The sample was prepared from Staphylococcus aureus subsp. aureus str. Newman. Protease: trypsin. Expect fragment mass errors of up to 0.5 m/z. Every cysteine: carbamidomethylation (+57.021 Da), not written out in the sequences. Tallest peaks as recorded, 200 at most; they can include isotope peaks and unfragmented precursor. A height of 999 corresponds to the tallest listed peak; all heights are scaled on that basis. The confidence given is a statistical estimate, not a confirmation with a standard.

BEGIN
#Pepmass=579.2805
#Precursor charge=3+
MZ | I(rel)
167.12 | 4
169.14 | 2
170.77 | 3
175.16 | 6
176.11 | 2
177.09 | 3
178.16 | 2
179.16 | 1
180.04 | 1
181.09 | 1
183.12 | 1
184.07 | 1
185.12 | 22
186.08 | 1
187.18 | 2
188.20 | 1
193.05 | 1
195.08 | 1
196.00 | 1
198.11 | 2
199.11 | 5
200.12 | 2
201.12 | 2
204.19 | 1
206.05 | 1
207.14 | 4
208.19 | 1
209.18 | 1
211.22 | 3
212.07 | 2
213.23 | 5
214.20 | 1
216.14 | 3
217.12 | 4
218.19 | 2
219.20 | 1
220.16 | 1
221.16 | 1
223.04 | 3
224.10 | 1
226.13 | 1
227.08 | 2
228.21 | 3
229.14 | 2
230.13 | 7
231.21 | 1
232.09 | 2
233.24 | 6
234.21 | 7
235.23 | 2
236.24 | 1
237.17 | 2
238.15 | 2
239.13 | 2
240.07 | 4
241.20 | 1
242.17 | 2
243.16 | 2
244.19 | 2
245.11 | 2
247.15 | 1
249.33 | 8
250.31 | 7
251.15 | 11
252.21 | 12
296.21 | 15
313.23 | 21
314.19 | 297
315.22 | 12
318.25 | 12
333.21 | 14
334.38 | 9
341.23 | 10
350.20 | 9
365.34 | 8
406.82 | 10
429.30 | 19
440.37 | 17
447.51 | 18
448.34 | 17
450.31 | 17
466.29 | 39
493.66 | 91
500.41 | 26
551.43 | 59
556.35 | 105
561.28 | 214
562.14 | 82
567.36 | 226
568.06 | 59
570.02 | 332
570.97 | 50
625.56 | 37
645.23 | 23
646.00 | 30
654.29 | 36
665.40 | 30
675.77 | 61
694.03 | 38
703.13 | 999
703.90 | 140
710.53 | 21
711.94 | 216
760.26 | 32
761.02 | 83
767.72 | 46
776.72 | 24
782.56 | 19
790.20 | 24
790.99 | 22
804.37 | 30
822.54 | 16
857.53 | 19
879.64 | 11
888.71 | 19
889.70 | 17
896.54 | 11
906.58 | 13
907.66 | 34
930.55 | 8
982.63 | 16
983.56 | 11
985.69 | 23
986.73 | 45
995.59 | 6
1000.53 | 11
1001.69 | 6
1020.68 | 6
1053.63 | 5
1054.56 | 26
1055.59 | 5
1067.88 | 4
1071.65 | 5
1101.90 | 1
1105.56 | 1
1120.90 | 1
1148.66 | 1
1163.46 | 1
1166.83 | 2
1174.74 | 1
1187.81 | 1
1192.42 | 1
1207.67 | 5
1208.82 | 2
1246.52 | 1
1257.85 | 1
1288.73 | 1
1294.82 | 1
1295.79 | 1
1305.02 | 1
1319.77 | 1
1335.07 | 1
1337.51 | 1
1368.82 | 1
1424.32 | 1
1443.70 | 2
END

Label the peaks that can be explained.
y1: 185.12
y2: 314.19
b11-H2O(2+): 645.23
b11(2+): 654.29
y5: 665.40
y10(2+): 675.77
b12-H2O(2+): 703.13
b12(2+): 711.94
y12(2+): 761.02
b13(2+): 776.72
y13(2+): 804.37
b9-NH3: 1054.56
b9-NH3 13C: 1055.59

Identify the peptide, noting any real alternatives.
1. QSGIFR(+10)ENEHVDER(+10) - 0.99

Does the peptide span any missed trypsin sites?
Zero missed sites.